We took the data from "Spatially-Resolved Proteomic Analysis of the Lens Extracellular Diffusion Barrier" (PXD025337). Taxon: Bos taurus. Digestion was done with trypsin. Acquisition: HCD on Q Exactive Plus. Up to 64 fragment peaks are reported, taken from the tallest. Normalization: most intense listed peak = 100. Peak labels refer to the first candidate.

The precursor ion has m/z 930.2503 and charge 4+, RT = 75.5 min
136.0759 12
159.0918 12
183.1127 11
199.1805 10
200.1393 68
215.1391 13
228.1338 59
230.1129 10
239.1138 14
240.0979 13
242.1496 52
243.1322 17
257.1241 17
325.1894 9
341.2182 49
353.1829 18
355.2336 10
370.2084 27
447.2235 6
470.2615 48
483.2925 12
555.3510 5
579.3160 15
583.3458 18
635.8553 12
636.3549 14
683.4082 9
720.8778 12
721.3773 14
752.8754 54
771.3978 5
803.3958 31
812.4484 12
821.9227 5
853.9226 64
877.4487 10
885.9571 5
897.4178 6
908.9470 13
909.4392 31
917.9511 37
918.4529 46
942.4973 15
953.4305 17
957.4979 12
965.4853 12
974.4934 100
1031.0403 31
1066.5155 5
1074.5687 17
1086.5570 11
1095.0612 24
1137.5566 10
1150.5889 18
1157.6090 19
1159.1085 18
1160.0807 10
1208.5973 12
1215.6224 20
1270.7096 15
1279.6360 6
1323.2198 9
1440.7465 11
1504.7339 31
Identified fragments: y8 (953.43); y9 +I (1066.52); y10 +A (1137.56); y11 +A (1208.60); y12 +A (1279.64); y14 +PQ (1504.73); y14++ (752.88); y15++ +T (803.40); y16++ +T (853.92); y17++ +Q (917.95); y18++ +I (974.49); y19++ +I (1031.04); y20++ +Q (1095.06); y21++ +Q (1159.11); y22++ +L (1215.62); b2 +NL (228.13); b3 +L (341.22); b4 +E (470.26); b5 +I (583.35); b7 +QT (812.45); b9 +YV (1074.57); y14-CH4SO (1440.75); y14-CH4SO++ (720.88); y15-CH4SO++ (771.40); y16-CH4SO++ (821.92); y17-CH4SO++ (885.96); y17-H2O++ (908.95); y17-NH3++ (909.44); y18-CH4SO++ (942.50); y18-H2O++ (965.49); y20-NH3++ (1086.56); y21-NH3++ (1150.59); b8-H2O (957.50); b10-H2O (1157.61); b11-H2O (1270.71); a2 (200.14); a5 (555.35); internal TI (215.14); internal QT (230.11); internal IQ (242.15); internal LE (243.13); internal QQ (257.12); internal ILQ (355.23); internal LQQ (370.21); internal ILQQ (483.29); imm(Y) (136.08); y14-CH4SO++ isotope (721.38); y17++ isotope (918.45)
Candidate: NLLEIQTYVTILQQIIQTTPQAAAITSGM[+15.9949]REEK
Conf.: 0.99
Also possible: -
Chemical formula: C162H273N43O54S | Monoisotopic mass: 3716.9659 Da | Bond coverage: 20 of 32 | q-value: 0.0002 | From protein: Filensin (BFSP1, Q06002) | Protein positions: 178-210 | Species: Bos taurus | Observed mass: 3716.972 Da | Residues whose order the peaks leave open: N1-L2, Q6-T7, Y8-V9, T10-I11, P20-Q21, T26-K33